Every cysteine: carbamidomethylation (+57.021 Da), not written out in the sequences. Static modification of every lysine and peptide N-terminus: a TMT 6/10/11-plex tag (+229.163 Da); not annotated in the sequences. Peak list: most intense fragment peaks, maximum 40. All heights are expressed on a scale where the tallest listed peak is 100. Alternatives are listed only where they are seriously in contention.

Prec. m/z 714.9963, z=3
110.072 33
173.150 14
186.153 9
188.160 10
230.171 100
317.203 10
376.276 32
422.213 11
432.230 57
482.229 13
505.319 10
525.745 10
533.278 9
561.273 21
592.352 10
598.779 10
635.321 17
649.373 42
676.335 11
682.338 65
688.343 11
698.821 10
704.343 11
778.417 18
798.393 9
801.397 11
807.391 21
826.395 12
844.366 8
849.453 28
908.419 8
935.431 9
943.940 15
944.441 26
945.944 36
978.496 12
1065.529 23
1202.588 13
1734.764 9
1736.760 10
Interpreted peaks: 376.28: y_1 +K; 505.32: y_2 +E; 592.35: y_3 +S; 649.37: y_4 +G; 778.42: y_5 +E; 849.45: y_6 +A; 978.50: y_7 +E; 1065.53: y_8 +S; 1202.59: y_9 +H; 317.20: b_1 +S; 432.23: b_2 +D; 561.27: b_3 +E; 807.39: y_13-H3PO4^2+; 422.21: b_6-H3PO4^2+; 598.78: b_9-H3PO4^2+; 698.82: b_11-H3PO4^2+; 682.34: prec-H3PO4^3+; 110.07: Imm-H; 230.17: cleaved tag
Likeliest peptide: SDEGS[+79.9663]RHSEAEGSEK (98%)
Mods: phosphorylation on S5 | Calculated mass: 2141.9632 Da | Mass error: +1.8 ppm | Cleavages seen: 12 of 14 | Order taken from the database: G4-R6

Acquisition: Sample: Mus musculus. The sample: strain: C57BL/6J; material: pancreatic islets.